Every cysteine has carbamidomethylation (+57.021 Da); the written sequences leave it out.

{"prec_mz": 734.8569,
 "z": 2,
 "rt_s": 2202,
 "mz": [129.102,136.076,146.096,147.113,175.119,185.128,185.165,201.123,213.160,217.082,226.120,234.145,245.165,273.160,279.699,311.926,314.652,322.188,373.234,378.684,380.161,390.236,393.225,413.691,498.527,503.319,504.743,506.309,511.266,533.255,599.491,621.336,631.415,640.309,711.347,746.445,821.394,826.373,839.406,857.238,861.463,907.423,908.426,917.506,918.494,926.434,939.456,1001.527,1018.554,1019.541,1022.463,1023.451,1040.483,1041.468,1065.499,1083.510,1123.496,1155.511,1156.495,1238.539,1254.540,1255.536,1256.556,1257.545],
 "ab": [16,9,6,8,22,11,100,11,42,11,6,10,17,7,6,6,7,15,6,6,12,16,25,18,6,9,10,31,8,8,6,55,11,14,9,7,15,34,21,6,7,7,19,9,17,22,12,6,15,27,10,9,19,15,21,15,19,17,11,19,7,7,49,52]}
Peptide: LVTDNSW[Dioxidation]DIAFR
Est. probability: 90%
Mods: dioxidation on W7; Molecular formula: C65H97N17O22; Theoretical neutral mass: 1467.6994 Da; Mass error: -0.1 ppm; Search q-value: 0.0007; Protein: Hypothetical lipoprotein (Fjoh_0248, A5FND4); Observed mass: 1467.699 Da; Stretches of unproven order: L1-V2
Peak identities: 175.119 [y1], 322.188 [y2], 393.225 [y3], 506.309 [y4], 621.336 [y5], 839.406 [y6], 926.434 [y7], 1040.483 [y8], 1155.511 [y9], 1256.556 [y10], 213.160 [b2], 821.394 [y6-H2O], 908.426 [y7-H2O], 1022.463 [y8-H2O], 1023.451 [y8-NH3], 1238.539 [y10-H2O], 185.165 [a2], 185.128 [internal IA], 201.123 [internal VT], 217.082 [internal TD]

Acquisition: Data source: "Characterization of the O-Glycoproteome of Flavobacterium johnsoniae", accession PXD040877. Sample from Flavobacterium johnsoniae UW101. Experimental condition: strain: UW101; extract: SDS-PAGE gel bands, trypsin digest. Proteins were cut into peptides with trypsin. Acquired on Orbitrap Fusion Lumos.